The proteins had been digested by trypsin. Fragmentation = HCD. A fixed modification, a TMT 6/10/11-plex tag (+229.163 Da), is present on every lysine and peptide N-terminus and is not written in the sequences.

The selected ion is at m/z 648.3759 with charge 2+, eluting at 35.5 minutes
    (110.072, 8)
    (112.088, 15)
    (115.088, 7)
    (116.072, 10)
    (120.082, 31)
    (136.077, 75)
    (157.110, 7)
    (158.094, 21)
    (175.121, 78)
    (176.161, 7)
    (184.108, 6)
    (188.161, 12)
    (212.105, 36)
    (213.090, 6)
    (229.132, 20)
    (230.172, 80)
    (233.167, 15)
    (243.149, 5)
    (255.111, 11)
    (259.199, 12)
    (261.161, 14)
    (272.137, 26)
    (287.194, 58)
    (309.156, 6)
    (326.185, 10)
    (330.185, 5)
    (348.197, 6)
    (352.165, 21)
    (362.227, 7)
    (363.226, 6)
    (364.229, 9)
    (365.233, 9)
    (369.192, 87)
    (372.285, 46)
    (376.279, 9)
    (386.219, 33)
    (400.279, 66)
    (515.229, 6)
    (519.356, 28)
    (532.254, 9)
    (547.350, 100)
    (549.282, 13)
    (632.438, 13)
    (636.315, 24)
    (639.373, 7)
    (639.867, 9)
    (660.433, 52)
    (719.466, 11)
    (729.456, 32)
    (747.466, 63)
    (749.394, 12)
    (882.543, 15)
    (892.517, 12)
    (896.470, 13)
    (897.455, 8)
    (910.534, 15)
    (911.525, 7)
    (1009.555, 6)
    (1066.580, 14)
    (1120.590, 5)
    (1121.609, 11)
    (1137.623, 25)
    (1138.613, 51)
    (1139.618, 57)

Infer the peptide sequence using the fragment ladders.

Precursor m/z = 648.3759, charge = 2+, neutral mass = 1294.737 Da.

The y-ion series, read from the C-terminus, with a start of 19.018 (water plus a proton):
y1 175.121: +156.103 = R
y3 386.219: +211.098 = tentatively N + P, order unknown
y4 549.282: +163.063 = Y
y5 636.315: +87.033 = S
y6 749.394: +113.079 = L/I
y7 896.470: +147.076 = F
y8 1009.555: +113.085 = L/I
Remaining mass between the last y ion and MH+: 286.19 = G with the terminal +229.16

b series | from N-terminus | start H+ (1.007):
b1 287.194: +286.187 = G with the terminal +229.16
b2 400.279: +113.085 = L/I
b3 547.350: +147.071 = F
b4 660.433: +113.083 = L/I
b5 747.466: +87.033 = S
b6 910.534: +163.068 = Y
Last b ion to MH+ minus water: 367.20 = an unresolved gap

These singly charged ions give only part of the sequence: GLFLSY{211.098}R. L is written for L/I.

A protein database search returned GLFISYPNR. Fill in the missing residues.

211.098 Da is PN, whose residues add up to 211.096.
Its calculated mass is 1294.724 Da, and the precursor gives 1294.737.

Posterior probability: 0.99
Ion assignments: 112.088 immonium R-NH3, 120.082 immonium F, 136.077 immonium Y, 157.110 y1-H2O, 158.094 y1-NH3, 175.121 y1, 184.108 internal PN-CO, 212.105 internal PN, 230.172 whole tag, 233.167 internal LF-CO, 259.199 a1, 261.161 internal LF, 272.137 y2-NH3, 287.194 b1, 330.185 internal FIS-H2O, 348.197 internal FIS, 369.192 y3-NH3, 372.285 a2, 386.219 y3, 400.279 b2, 519.356 a3, 532.254 y4-NH3, 547.350 b3, 549.282 y4, 632.438 a4, 636.315 y5, 639.373 prec-H2O²⁺, 639.867 prec-NH3²⁺, 660.433 b4, 729.456 b5-H2O, 747.466 b5, 749.394 y6, 892.517 b6-H2O, 896.470 y7, 910.534 b6, 1009.555 y8